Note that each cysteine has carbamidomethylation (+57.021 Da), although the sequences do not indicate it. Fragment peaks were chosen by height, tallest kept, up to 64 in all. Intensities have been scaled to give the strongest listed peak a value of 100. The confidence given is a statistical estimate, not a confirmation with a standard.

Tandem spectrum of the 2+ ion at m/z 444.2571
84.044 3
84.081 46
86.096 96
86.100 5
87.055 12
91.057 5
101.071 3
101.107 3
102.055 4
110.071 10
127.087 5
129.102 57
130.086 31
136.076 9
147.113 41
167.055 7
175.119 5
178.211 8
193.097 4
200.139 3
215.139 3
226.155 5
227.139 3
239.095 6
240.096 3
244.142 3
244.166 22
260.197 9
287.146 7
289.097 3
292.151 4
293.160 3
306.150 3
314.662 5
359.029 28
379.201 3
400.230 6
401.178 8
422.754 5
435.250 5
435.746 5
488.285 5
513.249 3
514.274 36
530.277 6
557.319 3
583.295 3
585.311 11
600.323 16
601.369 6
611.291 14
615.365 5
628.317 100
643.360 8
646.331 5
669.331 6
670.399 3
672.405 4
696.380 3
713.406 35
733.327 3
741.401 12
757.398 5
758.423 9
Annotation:
imm(K-NH3) 84.081
imm(L/I) 86.096
imm(N) 87.055
a1 101.107
y1-H2O 129.102
y1-NH3 130.086
y1 147.113
y2 260.197
b5-NH3^2 306.150
b5^2 314.662
b3 400.230
precursor-H2O^2 435.250
precursor-NH3^2 435.746
y4 488.285
b4 514.274
a5 600.323
b5-NH3 611.291
b5 628.317
a6 713.406
b6 741.401
Putative peptide: KN(+0.98)RNNLK - 80%; else KNRN(+0.98)NLK - 10%
The doubt is over which residue is modified.
Observed mass: 886.500 Da

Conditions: Sampled organism(s): Borreliella burgdorferi. Experimental condition: run type: fraction series; strain: B31-5A4; extract: total proteome, high pH reversed-phase fractionation; fraction: fraction 1.